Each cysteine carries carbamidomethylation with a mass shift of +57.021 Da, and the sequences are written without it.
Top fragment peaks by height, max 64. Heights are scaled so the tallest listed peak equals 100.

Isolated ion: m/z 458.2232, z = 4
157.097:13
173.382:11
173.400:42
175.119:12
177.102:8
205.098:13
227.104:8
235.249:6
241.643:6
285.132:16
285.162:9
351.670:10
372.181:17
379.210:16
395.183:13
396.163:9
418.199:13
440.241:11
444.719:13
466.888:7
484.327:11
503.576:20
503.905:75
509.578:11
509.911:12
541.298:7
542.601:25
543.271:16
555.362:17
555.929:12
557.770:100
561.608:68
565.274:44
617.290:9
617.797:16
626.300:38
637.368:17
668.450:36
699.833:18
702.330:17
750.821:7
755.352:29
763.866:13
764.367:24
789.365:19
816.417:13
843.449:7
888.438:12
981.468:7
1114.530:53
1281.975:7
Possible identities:
* FGVQFHPEVSHGEFGR (99%)
Mods: none | Error: -0.4 ppm | Explained intensity: 61% | Bond coverage: 12 of 15 | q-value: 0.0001 | From protein: GMP synthase [glutamine-hydrolyzing] (guaA, A0A0D8FXT2) | Protein positions: 168-183
Assigned peaks:
- 175.119: y1 +R
- 379.210: y3 +FG
- 565.274: y5 +GE
- 702.330: y6 +H
- 351.670: y6^2
- 789.365: y7 +S
- 395.183: y7^2
- 888.438: y8 +V
- 444.719: y8^2
- 1114.530: y10 +PE
- 557.770: y10^2
- 372.181: y10^3
- 626.300: y11^2 +H
- 699.833: y12^2 +F
- 466.888: y12^3
- 763.866: y13^2 +Q
- 509.578: y13^3
- 542.601: y14^3 +V
- 561.608: y15^3 +G
- 205.098: b2 +FG
- 617.290: y11-H2O^2
- 755.352: y13-NH3^2
- 177.102: a2
- 157.097: GV internal
- 227.104: PE internal
- 509.911: y13^3 13C
- 764.367: y13^2 13C

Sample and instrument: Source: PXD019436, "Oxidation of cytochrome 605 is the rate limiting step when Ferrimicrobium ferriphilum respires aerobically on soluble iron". Species: Ferrimicrobium acidiphilum DSM 19497. The study asks which respiratory proteins let the acidophilic actinobacterium Ferrimicrobium acidiphilum oxidise extracellular ferrous iron, combining in situ absorbance kinetics on intact cells with genomic and proteomic analysis. For the proteome, a single cell pellet was digested and fractionated offline into 12 fractions, each analysed by LC-MS/MS. The sample: run type: fraction series; strain: DSM 19497; material: cells; fraction: basic reverse phase fraction 11. The sample was digested using trypsin. Instrument = Orbitrap Fusion; fragmentation = HCD.